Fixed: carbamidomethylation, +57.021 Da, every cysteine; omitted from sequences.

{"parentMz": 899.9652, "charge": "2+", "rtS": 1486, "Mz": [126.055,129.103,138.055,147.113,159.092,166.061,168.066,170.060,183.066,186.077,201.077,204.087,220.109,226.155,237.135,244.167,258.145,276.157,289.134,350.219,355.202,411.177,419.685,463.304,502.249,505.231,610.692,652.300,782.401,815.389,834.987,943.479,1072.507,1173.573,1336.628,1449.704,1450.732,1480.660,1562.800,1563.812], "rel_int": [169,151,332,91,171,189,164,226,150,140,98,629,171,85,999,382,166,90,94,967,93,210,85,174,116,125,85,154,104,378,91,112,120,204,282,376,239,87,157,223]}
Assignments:
147.113  y1
244.167  y2
502.249  y4
815.389  y7
943.479  y8
1072.507  y9
1173.573  y10
1336.628  y11
1449.704  y12
1562.800  y13
237.135  b2
350.219  b3
463.304  b4
129.103  y1-18
226.155  y2-18
355.202  y3-18
258.145  int EK
1563.812  y13 isotope
Candidate: VHIIYTEKPTDEEPK [99%]
Modified residues: none
Chemical formula: C81H127N19O27
Mass error: +0.5 ppm
Intensity explained: 57%
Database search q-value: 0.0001
Order taken from the database: V1-H2, P9-D11

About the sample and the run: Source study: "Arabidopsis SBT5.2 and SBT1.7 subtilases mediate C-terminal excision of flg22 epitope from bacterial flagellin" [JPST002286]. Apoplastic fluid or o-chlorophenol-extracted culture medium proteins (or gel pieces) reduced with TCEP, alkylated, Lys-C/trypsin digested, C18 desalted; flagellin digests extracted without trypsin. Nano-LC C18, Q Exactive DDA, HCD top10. Proteins were proteolysed with trypsin. The instrument was Q Exactive, and the fragmentation method was HCD.